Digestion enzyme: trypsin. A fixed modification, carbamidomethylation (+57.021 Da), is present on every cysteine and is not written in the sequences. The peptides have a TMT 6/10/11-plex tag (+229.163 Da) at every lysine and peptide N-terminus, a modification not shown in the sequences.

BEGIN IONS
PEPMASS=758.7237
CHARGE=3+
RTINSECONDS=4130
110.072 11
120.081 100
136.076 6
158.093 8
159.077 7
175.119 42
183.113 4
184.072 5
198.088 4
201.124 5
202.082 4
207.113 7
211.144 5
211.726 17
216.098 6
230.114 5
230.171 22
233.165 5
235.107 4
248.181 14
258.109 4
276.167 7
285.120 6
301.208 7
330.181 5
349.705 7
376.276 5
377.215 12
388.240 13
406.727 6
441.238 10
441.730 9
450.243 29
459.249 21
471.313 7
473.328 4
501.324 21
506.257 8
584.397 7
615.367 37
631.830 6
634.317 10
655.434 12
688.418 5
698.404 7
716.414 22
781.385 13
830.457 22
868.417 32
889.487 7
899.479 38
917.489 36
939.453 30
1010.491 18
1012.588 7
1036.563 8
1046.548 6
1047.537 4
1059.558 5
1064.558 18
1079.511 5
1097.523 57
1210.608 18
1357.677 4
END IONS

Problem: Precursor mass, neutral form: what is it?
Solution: The m/z less the proton mass (1.00728), all multiplied by 3, is 2273.149 Da.

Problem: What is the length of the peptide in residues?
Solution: A total of 19 residues.

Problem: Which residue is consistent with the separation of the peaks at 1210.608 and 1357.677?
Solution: Between the peaks lies a gap of 147.069, matching phenylalanine (F), for which the residue mass is 147.068.

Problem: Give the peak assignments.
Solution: 175.119 [y_1 +R], 276.167 [y_2 +T], 377.215 [y_3 +T], 506.257 [y_4 +E], 634.317 [y_5 +Q], 781.385 [y_6 +F], 868.417 [y_7 +S], 939.453 [y_8 +A], 1010.491 [y_9 +A], 1097.523 [y_10 +S], 1210.608 [y_11 +I], 1357.677 [y_12 +F], 301.208 [b_1 +A], 388.240 [b_2 +S], 501.324 [b_3 +L], 615.367 [b_4 +N], 716.414 [b_5 +T], 830.457 [b_6 +N], 917.489 [b_7 +S], 1064.558 [b_8 +F], 158.093 [y_1-NH3], 1079.511 [y_10-H2O], 698.404 [b_5-H2O], 899.479 [b_7-H2O], 1046.548 [b_8-H2O], 1047.537 [b_8-NH3], 473.328 [a_3], 688.418 [a_5], 1036.563 [a_8], 159.077 [int. SA], 183.113 [int. SL-H2O], 184.072 [int. NS-H2O], 198.088 [int. NT-H2O], 201.124 [int. SL], 202.082 [int. NS], 207.113 [int. SF-CO], 216.098 [int. NT], 230.114 [int. SAA], 235.107 [int. SF], 258.109 [int. QE], 120.081 [imm(F)], 230.171 [cleaved tag]

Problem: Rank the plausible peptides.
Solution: ASLNTNSFISAASFQETTR (near certain)

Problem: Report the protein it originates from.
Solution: DNA-directed RNA polymerase subunit beta' (rpoC2, Q31N15), residues 1185 to 1203 (not unique: other genes encoding it, 1).

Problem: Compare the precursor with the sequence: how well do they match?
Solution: Theoretical m/z 758.7236; mass error +0.1 ppm.

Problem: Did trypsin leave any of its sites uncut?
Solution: The peptide contains none.

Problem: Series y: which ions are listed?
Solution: y1, y2, y3, y4, y5, y6, y7, y8, y9, y10, y11 and y12.